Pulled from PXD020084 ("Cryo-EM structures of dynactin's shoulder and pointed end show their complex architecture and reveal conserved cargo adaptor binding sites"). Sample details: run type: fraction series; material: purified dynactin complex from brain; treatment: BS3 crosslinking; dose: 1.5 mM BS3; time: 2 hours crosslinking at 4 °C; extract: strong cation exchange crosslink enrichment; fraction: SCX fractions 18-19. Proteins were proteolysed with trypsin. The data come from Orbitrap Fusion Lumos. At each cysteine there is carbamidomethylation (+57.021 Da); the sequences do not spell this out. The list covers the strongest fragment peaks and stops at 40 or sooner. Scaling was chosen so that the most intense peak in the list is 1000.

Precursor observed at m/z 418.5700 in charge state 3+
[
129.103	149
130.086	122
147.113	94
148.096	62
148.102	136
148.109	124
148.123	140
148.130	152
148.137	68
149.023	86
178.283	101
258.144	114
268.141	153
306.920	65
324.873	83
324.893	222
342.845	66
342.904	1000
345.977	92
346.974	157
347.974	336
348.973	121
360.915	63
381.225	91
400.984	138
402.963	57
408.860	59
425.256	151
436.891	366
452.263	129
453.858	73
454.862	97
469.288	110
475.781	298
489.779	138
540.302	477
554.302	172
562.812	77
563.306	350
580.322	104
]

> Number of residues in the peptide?
Residues: 10.

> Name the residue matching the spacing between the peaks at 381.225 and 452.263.
The gap is 71.038, which matches alanine (A), residue mass 71.037.

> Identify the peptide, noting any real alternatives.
{"(-17.03)-QRLAQIREEK": 0.99}

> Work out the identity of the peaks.
129.103 -> y1-H2O, 130.086 -> y1-NH3, 147.113 -> y1, 258.144 -> y2-H2O, 268.141 -> b2, 381.225 -> b3, 425.256 -> b7^2, 452.263 -> b4, 489.779 -> b8^2, 554.302 -> b9^2, 580.322 -> b5

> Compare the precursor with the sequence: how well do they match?
Referenced to the computed m/z of 418.5702, the error is -0.5 ppm.